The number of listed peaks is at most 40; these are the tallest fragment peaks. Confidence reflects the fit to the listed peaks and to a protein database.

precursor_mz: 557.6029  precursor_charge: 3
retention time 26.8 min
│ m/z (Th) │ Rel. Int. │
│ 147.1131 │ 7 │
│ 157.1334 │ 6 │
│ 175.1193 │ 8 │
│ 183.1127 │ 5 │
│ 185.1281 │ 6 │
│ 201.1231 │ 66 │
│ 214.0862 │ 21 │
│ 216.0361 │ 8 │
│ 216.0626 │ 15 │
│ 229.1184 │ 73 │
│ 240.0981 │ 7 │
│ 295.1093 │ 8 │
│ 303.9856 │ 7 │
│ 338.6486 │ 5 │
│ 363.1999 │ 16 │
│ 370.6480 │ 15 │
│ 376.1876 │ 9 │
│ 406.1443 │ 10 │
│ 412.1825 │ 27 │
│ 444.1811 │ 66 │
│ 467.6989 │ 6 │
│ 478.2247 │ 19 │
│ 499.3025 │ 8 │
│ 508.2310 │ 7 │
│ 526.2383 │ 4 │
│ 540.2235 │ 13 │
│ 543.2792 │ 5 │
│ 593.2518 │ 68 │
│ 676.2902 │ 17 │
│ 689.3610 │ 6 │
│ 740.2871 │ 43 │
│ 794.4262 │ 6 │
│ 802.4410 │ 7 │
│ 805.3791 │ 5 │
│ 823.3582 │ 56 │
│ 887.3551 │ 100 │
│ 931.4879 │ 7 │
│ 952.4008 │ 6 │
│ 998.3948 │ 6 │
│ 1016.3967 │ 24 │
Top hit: EQEAQYQASHPNLR
Confidence in the match: probable
Elemental formula: C70H107N23O25 | Theoretical neutral mass: 1669.7808 Da | Intensity explained: 4% | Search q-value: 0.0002 | Observed mass: 1669.787 Da | Order taken from the database: E1-Q5, Y6-Q7, A8-H10, P11-L13
Peak identities:
m/z 175.12: y1
m/z 499.30: y4
m/z 794.43: y7
m/z 543.28: y9(2+)
m/z 240.10: b2-H2O
Another precursor seems to contribute: VEFM(ox)DDTSR, 2+, precursor 558.24. Ions: b2 229.12, y3 363.20, b3 376.19, y4 478.22, y5 593.25, y6 740.29, y7 887.36, y8 1016.40

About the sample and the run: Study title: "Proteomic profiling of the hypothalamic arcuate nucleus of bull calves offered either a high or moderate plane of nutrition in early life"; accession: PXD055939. The sample originates from Bos taurus. Sample details: material: hypothalamic arcuate nucleus. Peptides were generated by digestion with trypsin. Spectra were recorded on Q Exactive HF using HCD fragmentation.